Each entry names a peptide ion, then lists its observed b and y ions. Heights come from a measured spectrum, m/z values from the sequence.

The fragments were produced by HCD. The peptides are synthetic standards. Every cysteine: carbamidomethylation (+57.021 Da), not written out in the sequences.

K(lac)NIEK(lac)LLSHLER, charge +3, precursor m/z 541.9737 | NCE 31
175.119  385 = y1
277.656  202 = y4++
279.150  10 = b4++
304.162  200 = y2
315.166  761 = b2
321.172  210 = y5++
377.714  143 = y6++
379.208  83 = b5++
417.246  340 = y3
428.250  220 = b3
434.256  117 = y7++
435.750  13 = b6++
492.292  11 = b7++
534.314  360 = y8++
535.808  12 = b8++
554.305  442 = y4
557.293  186 = b4
598.835  344 = y9++
604.338  36 = b9++
641.337  999 = y5
655.377  473 = y10++
660.880  41 = b10++
712.399  339 = y11++
725.401  2 = b11++
754.421  653 = y6
757.409  163 = b5
867.505  357 = y7
870.493  72 = b6
1067.621  48 = y8
1196.663  9 = y9
1207.668  5 = b9

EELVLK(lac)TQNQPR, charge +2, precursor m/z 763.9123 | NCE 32
175.119  294 = y1
259.092  679 = b2
272.172  395 = y2
372.177  707 = b3
400.230  114 = y3
443.250  47 = b7++
471.245  249 = b4
472.251  95 = y7++
514.273  127 = y4
528.793  89 = y8++
578.328  19 = y9++
584.329  81 = b5
628.330  36 = b10++
634.870  34 = y10++
642.332  258 = y5
699.391  60 = y11++
743.379  999 = y6
784.445  54 = b6
885.493  12 = b7
943.496  903 = y7
1013.551  6 = b8
1056.580  998 = y8
1155.648  364 = y9
1255.653  9 = b10
1268.732  65 = y10

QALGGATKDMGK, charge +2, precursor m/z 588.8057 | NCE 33
147.113  234 = y1
200.103  116 = b2
313.187  15 = b3
335.175  18 = y3
370.208  111 = b4
427.230  12 = b5
450.202  5 = y4
578.297  18 = y5
727.410  4 = b8
807.403  999 = y8
1030.499  20 = b11
1048.546  95 = y11

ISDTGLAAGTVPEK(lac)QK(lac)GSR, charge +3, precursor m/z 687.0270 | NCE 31
175.119  397 = y1
201.123  186 = b2
262.151  54 = y2
316.150  92 = b3
319.172  72 = y3
417.198  13 = b4
474.219  96 = b5
519.289  87 = y4
537.283  652 = y8++
587.304  135 = b6
647.347  319 = y5
658.341  21 = b7
729.378  27 = b8
786.399  80 = b9
847.463  69 = y6
887.447  38 = b10
976.506  33 = y7
1073.559  999 = y8
1401.733  27 = y12

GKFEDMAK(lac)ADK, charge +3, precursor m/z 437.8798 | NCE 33
147.113  793 = y1
186.124  303 = b2
262.140  571 = y2
267.150  73 = y4++
333.177  719 = y3
462.235  155 = b4
533.293  999 = y4
577.262  436 = b5
604.330  658 = y5
708.302  144 = b6

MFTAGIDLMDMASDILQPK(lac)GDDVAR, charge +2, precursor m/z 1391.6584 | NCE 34
175.119  163 = y1
279.116  77 = b2
345.224  213 = y3
380.164  78 = b3
460.251  183 = y4
632.300  130 = y6
929.469  999 = y8
1057.527  157 = y9
1170.611  144 = y10
1283.695  77 = y11
1485.754  100 = y13

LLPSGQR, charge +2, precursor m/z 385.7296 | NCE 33
175.119  140 = y1
227.175  98 = b2
272.646  338 = y5++
303.178  65 = y2
360.199  284 = y3
447.231  999 = y4
544.284  976 = y5

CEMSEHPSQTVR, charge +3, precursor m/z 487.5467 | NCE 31
175.119  432 = y1
274.187  22 = y2
290.081  234 = b2
344.193  298 = y6++
375.235  54 = y3
387.631  21 = b6++
412.722  225 = y7++
421.121  53 = b3
477.244  21 = y8++
503.294  91 = y4
508.153  8 = b4
520.760  207 = y9++
586.280  400 = y10++
590.326  204 = y5
637.196  16 = b5
650.801  90 = y11++
687.378  999 = y6
774.255  29 = b6
824.437  31 = y7
953.480  8 = y8
1040.512  18 = y9

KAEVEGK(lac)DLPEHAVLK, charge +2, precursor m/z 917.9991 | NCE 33
147.113  225 = y1
200.139  145 = b2
260.197  177 = y2
329.182  238 = b3
359.265  244 = y3
428.250  264 = b4
430.302  270 = y4
557.293  219 = b5
567.361  250 = y5
703.352  680 = b12++
704.378  133 = y12++
738.870  999 = b13++
788.404  493 = b14++
793.457  530 = y7
814.430  175 = b7
818.433  71 = y14++
844.946  170 = b15++
906.541  215 = y8
929.457  383 = b8
1021.568  245 = y9
1042.542  391 = b9
1268.637  352 = b11
1278.705  429 = y11
1405.696  127 = b12
1407.748  324 = y12
1476.733  96 = b13
1506.816  128 = y13